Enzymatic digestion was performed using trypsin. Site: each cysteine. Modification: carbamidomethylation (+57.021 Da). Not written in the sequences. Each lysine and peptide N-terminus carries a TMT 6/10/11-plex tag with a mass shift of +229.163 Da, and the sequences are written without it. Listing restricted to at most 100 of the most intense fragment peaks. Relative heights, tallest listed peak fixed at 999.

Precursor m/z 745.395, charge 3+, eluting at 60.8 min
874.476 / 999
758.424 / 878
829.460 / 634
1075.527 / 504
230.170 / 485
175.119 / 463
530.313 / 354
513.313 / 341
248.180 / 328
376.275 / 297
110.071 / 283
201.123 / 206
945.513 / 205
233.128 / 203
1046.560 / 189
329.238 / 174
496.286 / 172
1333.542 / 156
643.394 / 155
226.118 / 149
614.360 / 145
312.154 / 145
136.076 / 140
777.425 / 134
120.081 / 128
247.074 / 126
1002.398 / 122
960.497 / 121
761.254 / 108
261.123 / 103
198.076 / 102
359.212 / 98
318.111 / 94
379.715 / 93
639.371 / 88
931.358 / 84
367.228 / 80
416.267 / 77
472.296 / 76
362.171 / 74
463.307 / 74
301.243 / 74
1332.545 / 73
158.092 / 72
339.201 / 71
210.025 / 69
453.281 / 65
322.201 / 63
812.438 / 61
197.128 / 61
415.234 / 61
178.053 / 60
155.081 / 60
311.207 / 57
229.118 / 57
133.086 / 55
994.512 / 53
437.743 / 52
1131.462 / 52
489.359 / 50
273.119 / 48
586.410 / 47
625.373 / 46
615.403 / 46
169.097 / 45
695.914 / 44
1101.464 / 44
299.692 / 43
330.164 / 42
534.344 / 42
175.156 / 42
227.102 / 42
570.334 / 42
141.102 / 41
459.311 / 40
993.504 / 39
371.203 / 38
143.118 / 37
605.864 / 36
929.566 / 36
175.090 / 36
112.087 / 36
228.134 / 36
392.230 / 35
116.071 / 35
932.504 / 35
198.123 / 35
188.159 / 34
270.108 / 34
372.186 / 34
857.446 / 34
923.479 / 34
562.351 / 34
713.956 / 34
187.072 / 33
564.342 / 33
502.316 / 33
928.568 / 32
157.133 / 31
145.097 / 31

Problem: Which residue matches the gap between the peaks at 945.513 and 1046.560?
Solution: Spacing 101.047 -> threonine (T), residue mass 101.048.

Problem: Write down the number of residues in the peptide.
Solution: It contains 19 residues.

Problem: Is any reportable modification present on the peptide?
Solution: None.

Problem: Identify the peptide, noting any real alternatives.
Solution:
1) VSNLDAMDITAPYTPGALR, 99%

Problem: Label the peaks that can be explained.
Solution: 112.087: immonium R-NH3 | 136.076: immonium Y | 141.102: int AP-CO | 155.081: int PG | 158.092: y1-NH3 | 169.097: int AP | 175.119: y1 | 187.072: int DA | 201.123: int LD-CO | 226.118: int PGA | 228.134: int NL | 229.118: int LD | 230.170: whole tag | 233.128: int PY-CO | 247.074: int MD | 261.123: int PY | 301.243: a1 | 312.154: int DIT-H2O | 318.111: int DAM | 329.238: b1 | 330.164: int DIT | 339.201: int PGAL | 362.171: int PYT | 416.267: b2 | 437.743: y8 2+ | 496.286: y5-NH3 | 502.316: a3 | 513.313: y5 | 530.313: b3 | 614.360: y6 | 615.403: a4 | 643.394: b4 | 758.424: b5 | 777.425: y7 | 812.438: b6-NH3 | 829.460: b6 | 857.446: y8-NH3 | 874.476: y8 | 932.504: a7 | 945.513: y9 | 960.497: b7 | 1046.560: y10 | 1075.527: b8

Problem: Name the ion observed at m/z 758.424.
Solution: The peak at m/z 758.424 is b5: the first 5 residues (VSNLD), charge 1+.

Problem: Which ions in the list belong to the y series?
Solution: y1, y5, y6, y7, y8, y9 and y10.

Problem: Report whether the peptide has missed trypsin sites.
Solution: No site was missed.

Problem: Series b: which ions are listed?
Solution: b1, b2, b3, b4, b5, b6, b7 and b8.